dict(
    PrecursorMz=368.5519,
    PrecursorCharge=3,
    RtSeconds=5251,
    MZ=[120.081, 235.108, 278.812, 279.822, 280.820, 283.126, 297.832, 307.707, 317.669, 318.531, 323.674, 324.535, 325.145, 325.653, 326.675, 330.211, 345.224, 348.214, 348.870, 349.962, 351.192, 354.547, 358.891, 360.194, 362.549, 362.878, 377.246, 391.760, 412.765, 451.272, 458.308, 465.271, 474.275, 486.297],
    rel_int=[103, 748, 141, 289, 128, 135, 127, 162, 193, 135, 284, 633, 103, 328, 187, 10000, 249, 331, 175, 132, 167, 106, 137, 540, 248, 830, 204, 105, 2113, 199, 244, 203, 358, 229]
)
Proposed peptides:
1. DFARRLGLR, very strong
Share of listed intensity explained: 77%
Backbone bonds with an ion: 5 of 8
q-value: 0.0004
Protein match: Zinc finger MYM-type protein 2 (ZMYM2, Q9UBW7)
Organism: Homo sapiens
Precursor neutral mass: 1102.634 Da
Assignments: 345.22 is y3, 458.31 is y4, 307.71 is y5²⁺, 330.21 is y8³⁺, 323.67 is b5²⁺, 465.27 is b8²⁺, 377.25 is y6-NH3²⁺, 412.77 is y7-NH3²⁺, 486.30 is y8-NH3²⁺, 235.11 is a2, 362.55 is precursor-H2O³⁺, 362.88 is precursor-NH3³⁺, 120.08 is imm(F)

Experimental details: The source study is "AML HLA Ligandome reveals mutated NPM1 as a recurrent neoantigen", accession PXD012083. This one is from Homo sapiens. The sample: material: peripheral blood mononuclear cells; clinical group: acute myeloid leukemia; extract: HLA-bound peptides (immunoprecipitation). These are peptides measured without any protease digest. MS2 fragmentation method: CID.